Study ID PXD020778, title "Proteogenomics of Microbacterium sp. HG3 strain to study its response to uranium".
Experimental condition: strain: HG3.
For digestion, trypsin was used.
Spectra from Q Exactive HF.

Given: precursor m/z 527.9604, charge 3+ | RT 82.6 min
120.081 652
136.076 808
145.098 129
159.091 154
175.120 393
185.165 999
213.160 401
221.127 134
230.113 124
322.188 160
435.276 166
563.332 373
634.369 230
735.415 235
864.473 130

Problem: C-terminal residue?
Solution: Arginine, i.e. R.

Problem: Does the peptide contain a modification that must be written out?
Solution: No reportable modification.

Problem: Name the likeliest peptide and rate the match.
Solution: VILTGAYETAQLFR
Certainty: secure
Competing matches: none in contention

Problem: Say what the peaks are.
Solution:
ion	m/z
F immonium	120.081
Y immonium	136.076
y1	175.120
a2	185.165
b2	213.160
internal-TGA	230.113
y2	322.188
y3	435.276
y4	563.332
y5	634.369
y6	735.415
y7	864.473

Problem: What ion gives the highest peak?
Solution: mz=185.165; ion=a2; description=the first 2 residues (VI), charge 1+, minus CO

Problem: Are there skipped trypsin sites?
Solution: None present.

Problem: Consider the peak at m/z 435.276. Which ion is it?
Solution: m/z 435.276 is identified as y3, representing the last 3 residues (LFR), charge 1+.

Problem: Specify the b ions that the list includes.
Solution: b2.